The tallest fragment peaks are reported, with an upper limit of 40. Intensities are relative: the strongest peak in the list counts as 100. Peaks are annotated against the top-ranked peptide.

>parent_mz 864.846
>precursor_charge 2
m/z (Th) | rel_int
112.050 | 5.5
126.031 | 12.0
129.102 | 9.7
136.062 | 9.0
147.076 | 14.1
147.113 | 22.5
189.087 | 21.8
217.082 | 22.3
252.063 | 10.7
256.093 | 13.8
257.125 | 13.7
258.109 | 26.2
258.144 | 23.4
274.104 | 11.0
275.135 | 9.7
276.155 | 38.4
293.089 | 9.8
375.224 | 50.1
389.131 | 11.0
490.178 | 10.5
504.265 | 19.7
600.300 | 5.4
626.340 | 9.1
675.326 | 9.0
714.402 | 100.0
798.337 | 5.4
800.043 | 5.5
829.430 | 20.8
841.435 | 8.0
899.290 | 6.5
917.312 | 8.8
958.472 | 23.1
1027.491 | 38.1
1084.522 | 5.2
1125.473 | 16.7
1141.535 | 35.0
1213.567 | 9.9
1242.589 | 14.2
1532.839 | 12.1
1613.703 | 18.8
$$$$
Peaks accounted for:
147.11,y1
276.16,y2
375.22,y3
504.27,y4
714.40,y6
829.43,y7
958.47,y8
1125.47,y9
217.08,b2
274.10,b3
389.13,b4
490.18,b5
129.10,y1-H2O
258.14,y2-H2O
1027.49,y9-H3PO4
1141.54,y10-H3PO4
1242.59,y11-H3PO4
256.09,b3-H2O
917.31,b9-H3PO4
189.09,a2
Rank 1: DTGDTNS(ph)EDPLEVEK [0.99]
Mods: phosphorylation on S7; Protein: Paired amphipathic helix protein Sin3b (A0A913X7D4); Residues: 1011-1025; Measured neutral mass: 1727.677 Da; Peptide ends: one end was not made by the enzyme; Residues whose order the peaks leave open: D1-T2, P10-L11

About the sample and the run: Origin (species): Exaiptasia diaphana. Experimental condition: material: whole anemones; extract: TiO2 phosphopeptide enrichment after high pH fractionation. The digestion used trypsin. Peaks come from MaxQuant's processed lists, in which most multiply charged fragments are given as 1+.